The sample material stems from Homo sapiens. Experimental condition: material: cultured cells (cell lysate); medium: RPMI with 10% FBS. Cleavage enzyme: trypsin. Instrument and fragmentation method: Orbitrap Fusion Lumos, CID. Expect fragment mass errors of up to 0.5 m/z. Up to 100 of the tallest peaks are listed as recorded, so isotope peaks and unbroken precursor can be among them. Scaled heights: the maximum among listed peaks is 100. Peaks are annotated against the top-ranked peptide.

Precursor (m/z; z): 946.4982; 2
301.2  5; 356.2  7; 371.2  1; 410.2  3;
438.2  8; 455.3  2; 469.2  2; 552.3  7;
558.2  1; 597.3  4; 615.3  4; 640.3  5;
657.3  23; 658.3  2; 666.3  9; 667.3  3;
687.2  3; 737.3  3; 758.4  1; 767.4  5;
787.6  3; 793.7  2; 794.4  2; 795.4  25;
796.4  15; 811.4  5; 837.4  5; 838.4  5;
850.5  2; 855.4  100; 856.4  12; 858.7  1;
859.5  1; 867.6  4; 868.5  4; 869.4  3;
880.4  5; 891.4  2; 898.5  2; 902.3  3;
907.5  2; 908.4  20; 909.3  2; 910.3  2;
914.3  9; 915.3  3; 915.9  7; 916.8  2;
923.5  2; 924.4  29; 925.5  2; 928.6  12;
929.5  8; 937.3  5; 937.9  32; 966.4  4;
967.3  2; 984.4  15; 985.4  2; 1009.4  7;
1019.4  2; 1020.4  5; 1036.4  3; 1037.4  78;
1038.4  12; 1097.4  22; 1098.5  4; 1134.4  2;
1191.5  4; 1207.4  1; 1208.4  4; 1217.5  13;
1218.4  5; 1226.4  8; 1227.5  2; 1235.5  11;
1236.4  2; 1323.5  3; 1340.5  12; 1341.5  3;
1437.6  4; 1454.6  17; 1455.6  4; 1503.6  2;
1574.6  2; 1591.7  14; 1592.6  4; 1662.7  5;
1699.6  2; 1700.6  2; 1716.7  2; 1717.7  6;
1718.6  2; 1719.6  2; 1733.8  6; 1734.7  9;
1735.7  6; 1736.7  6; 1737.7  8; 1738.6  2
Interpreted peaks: y6 at 657.3 | y8 at 855.4 | y9 at 984.4 | y10 at 1097.4 | y11 at 1226.4 | y12 at 1340.5 | y13 at 1454.6 | y14 at 1591.7 | b1 at 301.2 | b2 at 438.2 | b3 at 552.3 | b4 at 666.3 | b5 at 795.4 | b6 at 908.4 | b7 at 1037.4 | b8 at 1134.4 | b9 at 1235.5 | b12 at 1503.6 | b14 at 1717.7 | y6-NH3 at 640.3 | y8-H2O at 837.4 | y9-H2O at 966.4 | y11-H2O at 1208.4 | y12-NH3 at 1323.5 | y13-NH3 at 1437.6 | b6-NH3 at 891.4 | b7-H2O at 1019.4 | b7-NH3 at 1020.4 | b9-H2O at 1217.5 | b14-H2O at 1699.6 | a2 at 410.2 | a5 at 767.4 | a6 at 880.4 | a7 at 1009.4 | y6 13C at 658.3 | b4 13C at 667.3 | b5 13C at 796.4 | y8 13C at 856.4 | b6 13C at 909.3 | y9 13C at 985.4 | b7 13C at 1038.4 | y10 13C at 1098.5 | y11 13C at 1227.5 | b9 13C at 1236.4 | y12 13C at 1341.5 | y13 13C at 1455.6 | y14 13C at 1592.6 | b14 13C at 1718.6
Peptide: (tmt)-AHNNELEPTPGNTLR
Reliability: 99%
PTMs: a TMT 6/10/11-plex tag on the N-terminus | Mass error: +3.6 ppm | Explained intensity: 68% | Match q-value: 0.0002 | Species: Homo sapiens | Measured neutral mass: 1890.982 Da | Order taken from the database: P10-N12, T13-L14